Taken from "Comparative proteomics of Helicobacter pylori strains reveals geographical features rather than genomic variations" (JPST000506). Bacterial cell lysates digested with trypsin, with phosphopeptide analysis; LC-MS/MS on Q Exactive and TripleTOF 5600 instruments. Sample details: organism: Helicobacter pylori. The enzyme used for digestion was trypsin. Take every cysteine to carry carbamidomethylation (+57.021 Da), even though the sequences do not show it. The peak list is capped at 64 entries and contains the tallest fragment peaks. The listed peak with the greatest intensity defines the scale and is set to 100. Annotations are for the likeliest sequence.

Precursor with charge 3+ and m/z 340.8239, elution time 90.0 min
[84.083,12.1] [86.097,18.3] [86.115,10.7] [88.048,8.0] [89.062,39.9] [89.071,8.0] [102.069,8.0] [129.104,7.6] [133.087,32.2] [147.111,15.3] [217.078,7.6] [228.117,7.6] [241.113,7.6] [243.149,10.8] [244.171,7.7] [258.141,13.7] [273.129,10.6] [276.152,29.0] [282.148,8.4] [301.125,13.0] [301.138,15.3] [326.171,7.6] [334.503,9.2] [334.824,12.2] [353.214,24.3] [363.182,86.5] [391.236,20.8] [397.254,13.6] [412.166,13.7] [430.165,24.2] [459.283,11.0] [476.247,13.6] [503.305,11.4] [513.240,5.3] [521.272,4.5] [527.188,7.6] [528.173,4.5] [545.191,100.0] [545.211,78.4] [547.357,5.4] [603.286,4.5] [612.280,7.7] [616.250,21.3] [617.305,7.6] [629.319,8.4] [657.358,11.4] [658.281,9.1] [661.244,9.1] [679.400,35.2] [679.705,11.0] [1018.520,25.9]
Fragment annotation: 147.111 = y1 +K, 276.152 = y2 +E, 363.182 = y3 +S, 301.125 = b2 +HY, 430.165 = b3 +E, 545.191 = b4 +D, 658.281 = b5 +L, 258.141 = y2-H2O, 527.188 = b4-H2O, 273.129 = a2, 86.097 = immonium L/I
Hits:
- HYEDLSEK, secure
Calculated mass: 1019.4560 Da | Mass error: -6.0 ppm | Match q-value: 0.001 | Residues whose order the peaks leave open: H1-Y2